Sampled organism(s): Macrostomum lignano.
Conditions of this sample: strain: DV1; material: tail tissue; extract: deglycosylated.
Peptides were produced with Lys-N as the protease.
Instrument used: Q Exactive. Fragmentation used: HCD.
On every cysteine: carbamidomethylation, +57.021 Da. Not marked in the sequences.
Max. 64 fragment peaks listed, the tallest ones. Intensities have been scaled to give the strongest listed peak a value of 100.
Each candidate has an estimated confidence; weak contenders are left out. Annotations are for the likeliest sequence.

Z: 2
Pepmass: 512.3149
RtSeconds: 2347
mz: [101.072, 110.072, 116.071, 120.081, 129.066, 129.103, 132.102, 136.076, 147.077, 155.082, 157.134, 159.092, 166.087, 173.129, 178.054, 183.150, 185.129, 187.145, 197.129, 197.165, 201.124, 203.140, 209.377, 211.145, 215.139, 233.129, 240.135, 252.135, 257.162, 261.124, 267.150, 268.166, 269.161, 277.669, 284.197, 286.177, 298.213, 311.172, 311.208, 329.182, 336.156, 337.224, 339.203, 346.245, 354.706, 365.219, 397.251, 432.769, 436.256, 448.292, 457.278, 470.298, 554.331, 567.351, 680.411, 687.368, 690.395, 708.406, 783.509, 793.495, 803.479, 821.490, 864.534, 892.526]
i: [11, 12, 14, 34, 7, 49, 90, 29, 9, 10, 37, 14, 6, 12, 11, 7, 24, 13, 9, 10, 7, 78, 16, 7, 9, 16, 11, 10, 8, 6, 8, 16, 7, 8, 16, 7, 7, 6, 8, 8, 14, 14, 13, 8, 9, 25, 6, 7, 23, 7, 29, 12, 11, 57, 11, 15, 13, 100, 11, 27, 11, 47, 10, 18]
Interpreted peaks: {"y1 +I": 132.102, "y2 +A": 203.140, "y5 +PGL": 470.298, "y6 +P": 567.351, "b2 +KQ": 257.162, "b4 +SL": 457.278, "b5 +P": 554.331, "b5(2+)": 277.669, "b7 +PG": 708.406, "b7(2+)": 354.706, "b8 +L": 821.490, "b9 +A": 892.526, "y2-H2O": 185.129, "y3-H2O": 298.213, "b2-NH3": 240.135, "b7-H2O": 690.395, "b8-H2O": 803.479, "a7": 680.411, "a8": 793.495, "a9": 864.534, "internal-PG": 155.082, "internal-SL-CO": 173.129, "internal-LP-CO": 183.150, "internal-SL": 201.124, "internal-LP": 211.145, "internal-PPG": 252.135, "internal-PGL": 268.166, "internal-QSL-H2O": 311.172, "internal-QSL": 329.182, "internal-PGLA": 339.203, "internal-LPPG": 365.219, "internal-PPGLA": 436.256, "imm(Q)": 101.072}
Matches:
* KQSLPPGLAI 99%
PTMs: none
Error: +2.7 ppm
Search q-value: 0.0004
Measured neutral mass: 1022.615 Da